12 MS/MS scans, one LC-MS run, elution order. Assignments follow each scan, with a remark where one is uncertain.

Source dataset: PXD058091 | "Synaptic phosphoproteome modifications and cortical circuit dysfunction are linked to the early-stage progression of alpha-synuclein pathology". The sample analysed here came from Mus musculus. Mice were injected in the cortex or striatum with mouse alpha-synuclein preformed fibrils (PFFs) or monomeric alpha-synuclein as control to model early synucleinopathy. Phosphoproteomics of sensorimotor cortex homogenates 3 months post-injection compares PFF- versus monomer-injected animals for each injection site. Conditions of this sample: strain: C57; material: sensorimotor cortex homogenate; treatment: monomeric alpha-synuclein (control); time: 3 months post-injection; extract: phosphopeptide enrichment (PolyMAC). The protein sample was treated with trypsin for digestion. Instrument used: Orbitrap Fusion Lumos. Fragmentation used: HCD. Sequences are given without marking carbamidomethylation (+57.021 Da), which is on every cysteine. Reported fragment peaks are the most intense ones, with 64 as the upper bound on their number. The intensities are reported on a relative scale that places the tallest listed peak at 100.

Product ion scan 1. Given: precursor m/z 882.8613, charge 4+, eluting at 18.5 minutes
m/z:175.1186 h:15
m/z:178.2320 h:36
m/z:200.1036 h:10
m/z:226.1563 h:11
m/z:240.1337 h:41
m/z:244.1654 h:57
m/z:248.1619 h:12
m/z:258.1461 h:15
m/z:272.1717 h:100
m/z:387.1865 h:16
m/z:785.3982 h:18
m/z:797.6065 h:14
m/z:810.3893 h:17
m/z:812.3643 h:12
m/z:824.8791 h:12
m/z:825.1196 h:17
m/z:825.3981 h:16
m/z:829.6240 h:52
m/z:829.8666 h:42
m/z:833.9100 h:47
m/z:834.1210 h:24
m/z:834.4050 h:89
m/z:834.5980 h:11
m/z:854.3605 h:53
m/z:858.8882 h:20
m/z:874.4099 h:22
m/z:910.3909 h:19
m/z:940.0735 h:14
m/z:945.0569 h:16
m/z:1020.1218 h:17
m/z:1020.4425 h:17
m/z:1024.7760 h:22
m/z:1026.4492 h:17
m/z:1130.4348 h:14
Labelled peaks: none
ID: unidentified
Measured neutral mass: 3527.416 Da

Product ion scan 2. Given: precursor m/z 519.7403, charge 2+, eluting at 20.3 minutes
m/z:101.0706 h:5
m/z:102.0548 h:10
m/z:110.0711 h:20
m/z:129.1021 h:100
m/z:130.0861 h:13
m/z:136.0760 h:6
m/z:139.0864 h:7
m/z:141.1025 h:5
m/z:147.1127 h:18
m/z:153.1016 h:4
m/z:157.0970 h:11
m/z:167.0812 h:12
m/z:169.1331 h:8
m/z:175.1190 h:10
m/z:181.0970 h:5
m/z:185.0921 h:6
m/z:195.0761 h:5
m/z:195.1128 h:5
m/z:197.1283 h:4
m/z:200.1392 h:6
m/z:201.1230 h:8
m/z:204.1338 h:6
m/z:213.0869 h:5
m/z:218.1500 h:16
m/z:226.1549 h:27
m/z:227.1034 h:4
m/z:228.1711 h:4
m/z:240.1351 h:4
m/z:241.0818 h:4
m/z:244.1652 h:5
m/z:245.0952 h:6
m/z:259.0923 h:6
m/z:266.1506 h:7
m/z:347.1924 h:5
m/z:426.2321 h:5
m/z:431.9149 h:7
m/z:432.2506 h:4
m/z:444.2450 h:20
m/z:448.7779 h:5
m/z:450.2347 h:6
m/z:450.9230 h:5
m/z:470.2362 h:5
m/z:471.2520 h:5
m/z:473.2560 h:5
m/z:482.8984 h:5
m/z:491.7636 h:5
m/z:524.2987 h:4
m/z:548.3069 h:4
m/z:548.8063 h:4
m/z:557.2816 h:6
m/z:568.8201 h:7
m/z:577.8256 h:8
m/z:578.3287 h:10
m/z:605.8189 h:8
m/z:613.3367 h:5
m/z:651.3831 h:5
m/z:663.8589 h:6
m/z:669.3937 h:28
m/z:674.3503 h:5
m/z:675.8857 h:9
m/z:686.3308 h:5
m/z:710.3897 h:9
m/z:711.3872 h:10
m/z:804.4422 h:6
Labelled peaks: none
ID: unknown
Measured neutral mass: 1037.466 Da

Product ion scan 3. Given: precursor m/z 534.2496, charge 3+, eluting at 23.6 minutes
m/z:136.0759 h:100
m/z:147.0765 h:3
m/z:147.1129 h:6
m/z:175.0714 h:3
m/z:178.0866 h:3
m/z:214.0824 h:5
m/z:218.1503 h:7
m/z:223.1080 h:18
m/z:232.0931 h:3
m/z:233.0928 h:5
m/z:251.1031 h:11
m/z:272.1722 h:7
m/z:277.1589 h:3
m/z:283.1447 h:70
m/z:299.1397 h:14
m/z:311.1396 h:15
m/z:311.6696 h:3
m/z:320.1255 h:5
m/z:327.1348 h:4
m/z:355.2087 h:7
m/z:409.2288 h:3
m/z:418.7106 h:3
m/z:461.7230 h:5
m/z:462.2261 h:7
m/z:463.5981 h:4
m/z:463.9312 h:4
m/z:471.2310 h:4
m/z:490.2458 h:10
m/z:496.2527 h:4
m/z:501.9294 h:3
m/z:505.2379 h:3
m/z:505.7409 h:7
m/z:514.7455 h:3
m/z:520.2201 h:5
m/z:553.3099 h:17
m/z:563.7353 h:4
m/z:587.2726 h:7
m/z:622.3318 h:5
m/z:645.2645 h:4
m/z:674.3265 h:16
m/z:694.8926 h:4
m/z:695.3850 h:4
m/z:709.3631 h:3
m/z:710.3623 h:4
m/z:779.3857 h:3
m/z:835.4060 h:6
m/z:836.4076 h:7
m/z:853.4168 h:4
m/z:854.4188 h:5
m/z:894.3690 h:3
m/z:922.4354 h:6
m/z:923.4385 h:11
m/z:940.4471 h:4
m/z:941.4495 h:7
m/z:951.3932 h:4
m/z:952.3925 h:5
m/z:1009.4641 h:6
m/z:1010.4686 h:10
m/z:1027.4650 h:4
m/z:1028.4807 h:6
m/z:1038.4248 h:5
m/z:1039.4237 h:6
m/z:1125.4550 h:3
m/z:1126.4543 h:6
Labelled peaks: none
ID: none found
Measured neutral mass: 1599.727 Da

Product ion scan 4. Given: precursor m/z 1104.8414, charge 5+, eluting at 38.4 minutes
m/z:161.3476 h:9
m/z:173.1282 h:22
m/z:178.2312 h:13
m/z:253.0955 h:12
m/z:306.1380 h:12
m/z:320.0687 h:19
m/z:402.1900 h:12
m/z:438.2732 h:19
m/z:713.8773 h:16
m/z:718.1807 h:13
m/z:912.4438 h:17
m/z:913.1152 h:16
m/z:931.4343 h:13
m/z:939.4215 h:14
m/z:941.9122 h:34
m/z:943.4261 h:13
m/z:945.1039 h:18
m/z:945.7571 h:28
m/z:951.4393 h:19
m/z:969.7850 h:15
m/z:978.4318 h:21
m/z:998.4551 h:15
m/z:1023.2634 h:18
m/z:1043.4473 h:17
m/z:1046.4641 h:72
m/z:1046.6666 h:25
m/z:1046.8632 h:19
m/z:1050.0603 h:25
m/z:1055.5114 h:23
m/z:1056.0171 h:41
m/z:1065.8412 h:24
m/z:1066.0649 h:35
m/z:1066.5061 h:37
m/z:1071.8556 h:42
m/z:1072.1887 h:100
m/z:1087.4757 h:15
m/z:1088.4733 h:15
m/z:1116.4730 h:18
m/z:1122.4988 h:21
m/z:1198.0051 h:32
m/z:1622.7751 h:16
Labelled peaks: none
ID: unidentified
Measured neutral mass: 5519.171 Da

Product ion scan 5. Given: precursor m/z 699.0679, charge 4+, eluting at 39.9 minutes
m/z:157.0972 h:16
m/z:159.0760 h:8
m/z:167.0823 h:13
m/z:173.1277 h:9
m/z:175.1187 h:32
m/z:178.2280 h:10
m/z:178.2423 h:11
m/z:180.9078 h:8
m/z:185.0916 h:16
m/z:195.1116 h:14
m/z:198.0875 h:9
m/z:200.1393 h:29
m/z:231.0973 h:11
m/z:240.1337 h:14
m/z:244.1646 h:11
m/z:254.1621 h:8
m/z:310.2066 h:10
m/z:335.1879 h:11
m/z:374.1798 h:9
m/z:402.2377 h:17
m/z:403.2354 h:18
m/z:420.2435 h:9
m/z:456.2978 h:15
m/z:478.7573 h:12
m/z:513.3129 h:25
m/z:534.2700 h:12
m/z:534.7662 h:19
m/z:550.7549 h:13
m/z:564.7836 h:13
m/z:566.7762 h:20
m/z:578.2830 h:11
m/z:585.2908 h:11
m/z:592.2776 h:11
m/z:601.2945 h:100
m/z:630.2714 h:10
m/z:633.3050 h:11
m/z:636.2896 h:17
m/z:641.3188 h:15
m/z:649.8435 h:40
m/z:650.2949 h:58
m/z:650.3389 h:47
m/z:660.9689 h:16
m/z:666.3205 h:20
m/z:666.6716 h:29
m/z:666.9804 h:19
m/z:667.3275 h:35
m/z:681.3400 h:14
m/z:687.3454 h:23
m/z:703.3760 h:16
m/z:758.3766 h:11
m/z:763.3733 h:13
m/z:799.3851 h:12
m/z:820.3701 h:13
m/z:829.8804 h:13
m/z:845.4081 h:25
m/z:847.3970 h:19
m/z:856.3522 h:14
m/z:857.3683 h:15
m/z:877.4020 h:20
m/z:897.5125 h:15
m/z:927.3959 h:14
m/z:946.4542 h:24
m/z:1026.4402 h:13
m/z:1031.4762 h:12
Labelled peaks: none
ID: no peptide assigned
Measured neutral mass: 2792.242 Da

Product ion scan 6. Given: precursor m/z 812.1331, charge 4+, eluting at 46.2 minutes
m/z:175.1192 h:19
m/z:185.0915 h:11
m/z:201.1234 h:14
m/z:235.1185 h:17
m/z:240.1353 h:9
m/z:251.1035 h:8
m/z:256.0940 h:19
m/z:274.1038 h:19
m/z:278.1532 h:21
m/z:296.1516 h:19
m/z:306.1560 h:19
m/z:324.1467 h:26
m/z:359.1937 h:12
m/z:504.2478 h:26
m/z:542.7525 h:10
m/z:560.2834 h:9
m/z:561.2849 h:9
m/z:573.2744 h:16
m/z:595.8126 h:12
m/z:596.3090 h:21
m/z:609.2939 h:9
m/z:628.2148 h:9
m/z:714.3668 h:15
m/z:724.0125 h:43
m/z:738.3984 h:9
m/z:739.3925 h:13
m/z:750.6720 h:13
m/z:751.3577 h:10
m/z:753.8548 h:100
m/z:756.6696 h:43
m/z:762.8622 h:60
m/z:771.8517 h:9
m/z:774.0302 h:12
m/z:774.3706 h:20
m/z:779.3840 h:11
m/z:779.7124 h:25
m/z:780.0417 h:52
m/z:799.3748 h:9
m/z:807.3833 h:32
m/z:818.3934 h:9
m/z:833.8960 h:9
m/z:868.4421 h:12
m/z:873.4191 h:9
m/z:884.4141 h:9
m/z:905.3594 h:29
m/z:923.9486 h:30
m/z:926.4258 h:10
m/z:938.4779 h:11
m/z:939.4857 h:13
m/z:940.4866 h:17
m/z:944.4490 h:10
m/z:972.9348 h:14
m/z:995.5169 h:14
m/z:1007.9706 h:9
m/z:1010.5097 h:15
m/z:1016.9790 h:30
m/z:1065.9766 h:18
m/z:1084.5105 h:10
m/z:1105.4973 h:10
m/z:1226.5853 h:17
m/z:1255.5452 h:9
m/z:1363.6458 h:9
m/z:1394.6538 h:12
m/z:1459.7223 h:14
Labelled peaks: none
ID: no confident match
Measured neutral mass: 3244.503 Da

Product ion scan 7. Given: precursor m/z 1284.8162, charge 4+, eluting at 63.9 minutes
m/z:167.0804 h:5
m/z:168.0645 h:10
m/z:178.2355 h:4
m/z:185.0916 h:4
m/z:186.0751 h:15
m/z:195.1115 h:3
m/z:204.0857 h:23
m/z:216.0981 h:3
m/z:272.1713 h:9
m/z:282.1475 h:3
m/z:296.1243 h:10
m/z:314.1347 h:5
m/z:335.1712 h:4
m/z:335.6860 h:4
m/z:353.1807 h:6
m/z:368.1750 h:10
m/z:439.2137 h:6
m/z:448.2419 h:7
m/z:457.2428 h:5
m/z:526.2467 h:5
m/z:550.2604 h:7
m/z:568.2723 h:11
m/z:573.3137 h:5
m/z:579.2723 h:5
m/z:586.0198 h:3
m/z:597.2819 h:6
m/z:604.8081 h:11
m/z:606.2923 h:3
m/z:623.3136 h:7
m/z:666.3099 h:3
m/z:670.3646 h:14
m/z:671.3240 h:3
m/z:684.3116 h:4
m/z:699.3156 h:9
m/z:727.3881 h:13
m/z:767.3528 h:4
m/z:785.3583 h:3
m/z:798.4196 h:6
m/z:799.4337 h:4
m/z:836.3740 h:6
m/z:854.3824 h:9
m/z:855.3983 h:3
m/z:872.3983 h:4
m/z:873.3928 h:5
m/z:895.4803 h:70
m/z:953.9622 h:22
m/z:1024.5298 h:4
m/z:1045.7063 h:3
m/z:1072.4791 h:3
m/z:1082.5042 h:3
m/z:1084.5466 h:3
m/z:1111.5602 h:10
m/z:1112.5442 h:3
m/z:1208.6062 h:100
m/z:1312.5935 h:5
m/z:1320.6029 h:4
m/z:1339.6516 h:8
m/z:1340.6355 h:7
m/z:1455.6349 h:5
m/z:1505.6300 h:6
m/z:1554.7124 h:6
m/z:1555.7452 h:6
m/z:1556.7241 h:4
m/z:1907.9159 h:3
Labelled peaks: none
ID: unknown
Measured neutral mass: 5135.236 Da

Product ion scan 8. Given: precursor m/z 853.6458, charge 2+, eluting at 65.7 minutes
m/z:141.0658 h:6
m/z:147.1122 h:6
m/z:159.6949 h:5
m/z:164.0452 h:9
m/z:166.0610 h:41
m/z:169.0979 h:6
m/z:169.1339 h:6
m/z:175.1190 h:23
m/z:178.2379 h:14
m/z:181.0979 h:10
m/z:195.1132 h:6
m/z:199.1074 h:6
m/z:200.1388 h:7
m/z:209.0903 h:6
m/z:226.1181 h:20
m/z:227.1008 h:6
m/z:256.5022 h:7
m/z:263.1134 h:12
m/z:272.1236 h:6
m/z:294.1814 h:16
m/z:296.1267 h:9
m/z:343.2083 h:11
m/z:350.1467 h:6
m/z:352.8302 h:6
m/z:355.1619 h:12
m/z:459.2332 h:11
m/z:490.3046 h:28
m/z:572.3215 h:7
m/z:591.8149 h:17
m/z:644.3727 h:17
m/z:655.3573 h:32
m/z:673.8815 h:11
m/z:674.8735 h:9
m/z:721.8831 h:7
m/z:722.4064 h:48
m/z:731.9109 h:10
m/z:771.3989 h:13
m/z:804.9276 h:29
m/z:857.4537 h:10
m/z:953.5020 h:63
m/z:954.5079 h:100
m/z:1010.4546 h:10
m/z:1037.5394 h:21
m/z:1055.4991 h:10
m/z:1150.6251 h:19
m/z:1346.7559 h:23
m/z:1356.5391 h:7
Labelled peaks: none
ID: unknown
Measured neutral mass: 1705.277 Da

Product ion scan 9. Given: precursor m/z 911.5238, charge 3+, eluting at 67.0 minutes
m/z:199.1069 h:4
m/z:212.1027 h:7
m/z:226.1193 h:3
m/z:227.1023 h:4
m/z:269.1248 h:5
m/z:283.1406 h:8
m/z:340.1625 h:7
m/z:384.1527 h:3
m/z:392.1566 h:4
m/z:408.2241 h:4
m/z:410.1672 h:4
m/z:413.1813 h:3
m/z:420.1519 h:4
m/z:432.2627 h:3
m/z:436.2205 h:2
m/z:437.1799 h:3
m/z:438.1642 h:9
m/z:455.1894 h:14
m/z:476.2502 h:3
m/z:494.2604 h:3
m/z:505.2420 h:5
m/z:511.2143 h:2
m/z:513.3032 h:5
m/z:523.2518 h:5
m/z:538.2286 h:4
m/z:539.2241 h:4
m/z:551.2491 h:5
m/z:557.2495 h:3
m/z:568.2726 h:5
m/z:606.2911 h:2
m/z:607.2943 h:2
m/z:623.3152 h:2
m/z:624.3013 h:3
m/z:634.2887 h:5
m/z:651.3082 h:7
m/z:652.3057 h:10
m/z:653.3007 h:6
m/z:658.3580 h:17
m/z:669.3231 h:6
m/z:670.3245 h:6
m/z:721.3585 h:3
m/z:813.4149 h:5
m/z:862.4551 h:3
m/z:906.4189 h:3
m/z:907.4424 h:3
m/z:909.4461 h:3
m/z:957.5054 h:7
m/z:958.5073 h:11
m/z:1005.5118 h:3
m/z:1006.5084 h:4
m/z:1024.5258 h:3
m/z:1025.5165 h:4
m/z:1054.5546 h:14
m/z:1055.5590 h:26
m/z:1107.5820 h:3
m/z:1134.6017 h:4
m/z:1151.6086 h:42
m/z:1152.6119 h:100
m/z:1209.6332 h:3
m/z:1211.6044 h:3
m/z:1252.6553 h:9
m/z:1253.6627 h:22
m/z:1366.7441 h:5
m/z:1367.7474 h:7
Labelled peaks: none
ID: unknown
Measured neutral mass: 2731.550 Da
Some peaks fit a peptide that may have been co-isolated: DGPNALTPPPTTPEWVK (2+, m/z 910.47): b4 384.15, y3 432.26, b5 455.19, b6 568.27, y5 658.36, b7 669.32, y8 957.51, y9 1054.55, y10 1151.61, y11 1252.66

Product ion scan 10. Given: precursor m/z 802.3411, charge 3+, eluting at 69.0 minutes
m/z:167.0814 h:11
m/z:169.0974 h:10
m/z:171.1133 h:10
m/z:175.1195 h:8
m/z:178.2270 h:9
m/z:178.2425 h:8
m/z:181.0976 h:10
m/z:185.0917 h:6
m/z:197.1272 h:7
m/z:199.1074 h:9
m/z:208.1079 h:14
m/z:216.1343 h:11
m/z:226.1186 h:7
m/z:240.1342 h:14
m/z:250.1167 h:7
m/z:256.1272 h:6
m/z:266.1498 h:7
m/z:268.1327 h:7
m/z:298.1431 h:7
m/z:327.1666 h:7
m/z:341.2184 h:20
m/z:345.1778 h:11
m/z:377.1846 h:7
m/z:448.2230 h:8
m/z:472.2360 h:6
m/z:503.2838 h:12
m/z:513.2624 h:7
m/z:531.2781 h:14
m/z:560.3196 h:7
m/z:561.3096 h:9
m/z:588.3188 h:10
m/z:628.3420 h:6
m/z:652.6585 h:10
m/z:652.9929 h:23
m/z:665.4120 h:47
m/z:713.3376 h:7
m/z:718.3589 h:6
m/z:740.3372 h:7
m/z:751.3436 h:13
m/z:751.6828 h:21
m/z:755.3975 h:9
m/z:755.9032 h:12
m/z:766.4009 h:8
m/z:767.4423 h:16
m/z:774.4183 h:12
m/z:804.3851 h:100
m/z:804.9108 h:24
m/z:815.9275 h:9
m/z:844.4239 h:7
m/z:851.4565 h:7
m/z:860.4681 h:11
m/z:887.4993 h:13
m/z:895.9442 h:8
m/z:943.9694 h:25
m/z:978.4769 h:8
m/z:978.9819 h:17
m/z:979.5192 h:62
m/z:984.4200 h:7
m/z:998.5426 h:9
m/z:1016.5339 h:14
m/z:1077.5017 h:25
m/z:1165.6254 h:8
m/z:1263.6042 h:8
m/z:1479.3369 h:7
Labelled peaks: none
ID: not identified
Measured neutral mass: 2404.001 Da

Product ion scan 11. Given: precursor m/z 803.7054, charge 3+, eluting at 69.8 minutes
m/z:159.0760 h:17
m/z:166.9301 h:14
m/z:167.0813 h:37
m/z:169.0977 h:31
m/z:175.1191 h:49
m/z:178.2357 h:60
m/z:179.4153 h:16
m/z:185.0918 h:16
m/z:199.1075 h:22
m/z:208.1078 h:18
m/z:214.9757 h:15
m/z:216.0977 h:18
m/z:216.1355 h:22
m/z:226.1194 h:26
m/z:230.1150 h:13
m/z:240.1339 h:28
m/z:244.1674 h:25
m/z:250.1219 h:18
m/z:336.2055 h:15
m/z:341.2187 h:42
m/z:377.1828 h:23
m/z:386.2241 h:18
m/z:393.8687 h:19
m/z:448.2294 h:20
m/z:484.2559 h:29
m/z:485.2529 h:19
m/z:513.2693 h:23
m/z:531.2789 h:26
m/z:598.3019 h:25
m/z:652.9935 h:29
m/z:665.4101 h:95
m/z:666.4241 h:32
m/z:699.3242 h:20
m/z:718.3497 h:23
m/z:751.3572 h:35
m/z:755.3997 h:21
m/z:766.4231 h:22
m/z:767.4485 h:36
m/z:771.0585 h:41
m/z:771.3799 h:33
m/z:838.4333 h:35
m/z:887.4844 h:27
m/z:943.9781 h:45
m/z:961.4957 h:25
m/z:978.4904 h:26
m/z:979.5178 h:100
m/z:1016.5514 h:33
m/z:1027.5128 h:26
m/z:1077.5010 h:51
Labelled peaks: none
ID: unassigned
Measured neutral mass: 2408.094 Da

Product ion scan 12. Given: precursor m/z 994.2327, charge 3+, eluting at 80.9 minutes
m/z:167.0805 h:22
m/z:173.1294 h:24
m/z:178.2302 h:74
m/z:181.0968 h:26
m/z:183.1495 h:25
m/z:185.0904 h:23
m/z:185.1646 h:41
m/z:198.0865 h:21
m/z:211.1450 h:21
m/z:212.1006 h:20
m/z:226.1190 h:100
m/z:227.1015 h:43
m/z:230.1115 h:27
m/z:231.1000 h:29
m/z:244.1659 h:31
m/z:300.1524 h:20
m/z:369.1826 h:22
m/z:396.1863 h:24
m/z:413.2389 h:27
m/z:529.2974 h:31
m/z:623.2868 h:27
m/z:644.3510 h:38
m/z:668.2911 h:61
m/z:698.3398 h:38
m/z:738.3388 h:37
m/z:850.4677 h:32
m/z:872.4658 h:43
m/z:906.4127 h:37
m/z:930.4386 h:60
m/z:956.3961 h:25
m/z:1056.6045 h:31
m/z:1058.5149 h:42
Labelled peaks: none
ID: no reliable match
Measured neutral mass: 2979.676 Da